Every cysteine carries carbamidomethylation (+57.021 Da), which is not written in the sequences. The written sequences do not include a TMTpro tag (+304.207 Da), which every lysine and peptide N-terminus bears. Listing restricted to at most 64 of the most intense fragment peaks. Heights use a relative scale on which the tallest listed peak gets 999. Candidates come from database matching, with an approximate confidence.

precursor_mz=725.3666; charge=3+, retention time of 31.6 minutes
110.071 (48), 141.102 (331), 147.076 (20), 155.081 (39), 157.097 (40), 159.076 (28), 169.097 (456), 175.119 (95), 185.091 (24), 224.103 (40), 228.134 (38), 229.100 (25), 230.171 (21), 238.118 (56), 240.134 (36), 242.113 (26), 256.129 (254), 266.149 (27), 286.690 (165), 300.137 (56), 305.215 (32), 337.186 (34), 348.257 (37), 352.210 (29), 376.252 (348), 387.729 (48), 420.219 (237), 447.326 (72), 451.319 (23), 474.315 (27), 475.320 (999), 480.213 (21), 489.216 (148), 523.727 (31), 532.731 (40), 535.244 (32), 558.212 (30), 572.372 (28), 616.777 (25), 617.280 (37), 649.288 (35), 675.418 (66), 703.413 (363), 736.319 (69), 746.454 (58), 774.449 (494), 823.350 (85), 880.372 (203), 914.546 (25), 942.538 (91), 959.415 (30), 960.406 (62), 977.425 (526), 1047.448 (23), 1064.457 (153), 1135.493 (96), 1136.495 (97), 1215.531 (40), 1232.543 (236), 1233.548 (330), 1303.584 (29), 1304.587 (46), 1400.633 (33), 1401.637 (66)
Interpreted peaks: 475.320 -> b2, 977.425 -> y10, 774.449 -> b5, 169.097 -> int AP, 703.413 -> b4, 376.252 -> b1, 141.102 -> int AP-CO, 1233.548 -> y13+i, 256.129 -> int PAS, 420.219 -> y4, 1232.543 -> y13, 880.372 -> y9, 1064.457 -> y11, 489.216 -> y10^2, 1136.495 -> y12+i, 1135.493 -> y12, 175.119 -> y1, 942.538 -> b7, 823.350 -> y8, 447.326 -> a2, 736.319 -> y7, 675.418 -> a4, 960.406 -> y10-NH3, 746.454 -> a5, 300.137 -> int PMA, 238.118 -> int PAS-H2O, 1304.587 -> y14+i, 532.731 -> y11^2, 157.097 -> int SP-CO, 224.103 -> int SPG-H2O, 1215.531 -> y13-NH3, 155.081 -> int PG, 348.257 -> a1, 617.280 -> y13^2+i, 240.134 -> int APA, 649.288 -> y6, 337.186 -> int APAP, 1400.633 -> y15, 535.244 -> y5, 305.215 -> cleaved tag, 523.727 -> y11-H2O^2, 558.212 -> int PGSSND, 959.415 -> y10-H2O, 1303.584 -> y14, 159.076 -> int AS, 572.372 -> b3, 266.149 -> int PAP, 242.113 -> int SPG, 229.100 -> int PM, 914.546 -> a7, 616.777 -> y13^2, 185.091 -> int SP, 480.213 -> y10-H2O^2
Suggested sequence: AVPMAPAPASPGSSNDSSAR
Estimated confidence: very high
Competing matches: none
PTMs: only the fixed ones; Molecular formula: C84[13C]7H149N25[15N]2O32S; Precursor mass error: +1.0 ppm; Neutral mass: 2173.078 Da; Order taken from the database: S17-A19

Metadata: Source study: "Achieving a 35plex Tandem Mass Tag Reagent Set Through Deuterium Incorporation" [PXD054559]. The sample analysed here came from Homo sapiens. The sample: material: cells. Protease used: trypsin. Tandem mass spectra were obtained by HCD.